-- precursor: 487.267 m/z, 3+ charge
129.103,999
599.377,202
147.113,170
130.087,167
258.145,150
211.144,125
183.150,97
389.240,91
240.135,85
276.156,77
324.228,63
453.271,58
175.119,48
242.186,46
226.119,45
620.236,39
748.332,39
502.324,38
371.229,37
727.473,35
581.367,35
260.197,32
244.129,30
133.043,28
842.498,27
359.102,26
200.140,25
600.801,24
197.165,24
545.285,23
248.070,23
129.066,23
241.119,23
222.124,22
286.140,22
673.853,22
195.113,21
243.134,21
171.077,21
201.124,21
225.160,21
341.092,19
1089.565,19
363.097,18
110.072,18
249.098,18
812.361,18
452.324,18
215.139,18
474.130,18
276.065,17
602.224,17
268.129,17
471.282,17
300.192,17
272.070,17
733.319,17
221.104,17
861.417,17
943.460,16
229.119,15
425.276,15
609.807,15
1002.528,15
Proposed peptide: LKQ(+0.98)AQVEIC(+57.02)ELK
Probability correct: 95%
Elemental formula: C63H110N16O21S
Explained intensity: 48%
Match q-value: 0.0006
From protein: Golgb1 protein (Golgb1, B2RWW2)
Protein's organism: Mus musculus
Stretches of unproven order: A4-C9
Matched peaks: 129.103: y1-H2O, 130.087: y1-NH3, 133.043: Imm-C(cam), 147.113: y1, 225.160: b2-NH3, 242.186: b2, 260.197: y2, 371.229: b3, 389.240: y3, 545.285: y9^2, 600.801: b10^2, 609.807: y10^2, 673.853: y11^2, 1089.565: y9

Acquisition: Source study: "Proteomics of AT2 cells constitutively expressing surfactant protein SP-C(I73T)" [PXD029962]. This one is from Mus musculus. Sample conditions: strain: C57BL/6J; material: isolated lung alveolar type 2 cells; genotype: Sftpc I73T knock-in with Emc3 deletion in AT2 cells (I73T/CreERT;Emc3 flox/flox). Digested with trypsin. Acquisition details: instrument Q Exactive HF, fragmentation HCD.